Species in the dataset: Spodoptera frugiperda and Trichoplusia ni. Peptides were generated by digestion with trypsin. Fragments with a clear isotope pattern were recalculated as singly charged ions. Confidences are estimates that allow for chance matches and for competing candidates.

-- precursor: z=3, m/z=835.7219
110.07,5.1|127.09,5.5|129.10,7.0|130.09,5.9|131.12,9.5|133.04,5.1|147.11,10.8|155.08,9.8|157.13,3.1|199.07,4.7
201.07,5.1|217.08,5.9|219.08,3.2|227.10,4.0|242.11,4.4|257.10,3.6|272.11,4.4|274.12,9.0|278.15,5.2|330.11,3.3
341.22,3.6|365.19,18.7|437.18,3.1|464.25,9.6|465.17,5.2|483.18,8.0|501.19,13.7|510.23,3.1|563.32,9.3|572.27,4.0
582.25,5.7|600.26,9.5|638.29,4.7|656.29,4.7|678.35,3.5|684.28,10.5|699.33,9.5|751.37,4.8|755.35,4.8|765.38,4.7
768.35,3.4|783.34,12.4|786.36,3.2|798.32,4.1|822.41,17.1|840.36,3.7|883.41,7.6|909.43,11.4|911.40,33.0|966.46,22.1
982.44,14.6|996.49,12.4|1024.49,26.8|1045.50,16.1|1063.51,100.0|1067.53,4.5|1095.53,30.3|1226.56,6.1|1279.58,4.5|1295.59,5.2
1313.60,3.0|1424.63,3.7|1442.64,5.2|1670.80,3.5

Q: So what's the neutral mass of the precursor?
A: It is 2504.144 Da, since (m/z − 1.00728) × 3 gives that value.

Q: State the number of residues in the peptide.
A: A total of 25 residues.

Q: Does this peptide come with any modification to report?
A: Yes. Present: carbamidomethylation on C2.

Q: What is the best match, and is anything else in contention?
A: LC[+57.0215]SGEHVGALAMSEPGSGSDVVSMK
Probability correct: 0.99

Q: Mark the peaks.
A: y1 (147.11); y2 (278.15); y3 (365.19); y4 (464.25); y5 (563.32); y6 (678.35); y7 (765.38); y8 (822.41); y9 (909.43); y10 (966.46); y11 (1063.51); y13 (1279.58); b2 (274.12); b6 (684.28); b7 (783.34); b8 (840.36); b9 (911.40); b10 (1024.49); b11 (1095.53); b12 (1226.56); b13 (1313.60); b14 (1442.64); y1-H2O (129.10); y1-NH3 (130.09); y11-H2O (1045.50); b13-H2O (1295.59); b14-H2O (1424.63); a6 (656.29); a7 (755.35); a9 (883.41); a10 (996.49); a11 (1067.53); PG-CO internal (127.09); PG internal (155.08); SE-H2O internal (199.07); MS-H2O internal (201.07); SE internal (217.08); MS internal (219.08); EP internal (227.10); PGS internal (242.11); VGAL internal (341.22); PGSGSD internal (501.19); imm(H) (110.07); imm(C(cam)) (133.04)

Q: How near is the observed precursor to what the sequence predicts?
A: The mass error is +3.7 ppm, as the calculated m/z is 835.7188.

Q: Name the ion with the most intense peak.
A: Peak at m/z 1063.51, assigned y11: the last 11 residues (PGSGSDVVSMK), charge 1+.

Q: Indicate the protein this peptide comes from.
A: Isovaleryl-CoA dehydrogenase, mitochondrial (LOC118280483, A0A2H1WEI4, Spodoptera frugiperda), residues 145 to 169.